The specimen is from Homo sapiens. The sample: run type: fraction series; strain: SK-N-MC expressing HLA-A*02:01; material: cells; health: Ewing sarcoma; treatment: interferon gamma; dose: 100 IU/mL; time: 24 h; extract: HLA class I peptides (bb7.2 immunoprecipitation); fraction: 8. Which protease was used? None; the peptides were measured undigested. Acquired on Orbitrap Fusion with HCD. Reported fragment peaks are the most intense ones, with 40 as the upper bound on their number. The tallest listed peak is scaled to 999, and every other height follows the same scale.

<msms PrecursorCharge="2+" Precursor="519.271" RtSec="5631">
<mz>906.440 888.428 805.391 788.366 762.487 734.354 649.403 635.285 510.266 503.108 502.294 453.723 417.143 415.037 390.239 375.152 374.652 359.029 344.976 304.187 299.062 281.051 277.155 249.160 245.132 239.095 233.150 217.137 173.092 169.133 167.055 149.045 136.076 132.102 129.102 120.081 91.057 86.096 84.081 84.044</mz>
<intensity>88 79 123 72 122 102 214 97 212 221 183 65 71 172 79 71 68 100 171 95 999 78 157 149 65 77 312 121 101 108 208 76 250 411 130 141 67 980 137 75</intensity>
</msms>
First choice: IMENFVATL (0.99)
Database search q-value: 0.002
Order not shown by the fragments: I1-M2, E3-F5
Assignments: 84.044 = imm. E-H2O | 86.096 = imm. L/I | 120.081 = imm. F | 132.102 = y(1) | 173.092 = int AT | 217.137 = a(2) | 233.150 = y(2) | 245.132 = b(2) | 304.187 = y(3) | 510.266 = parent-H2O++ | 635.285 = b(5) | 734.354 = b(6) | 788.366 = b(7)-NH3 | 805.391 = b(7) | 888.428 = b(8)-H2O | 906.440 = b(8)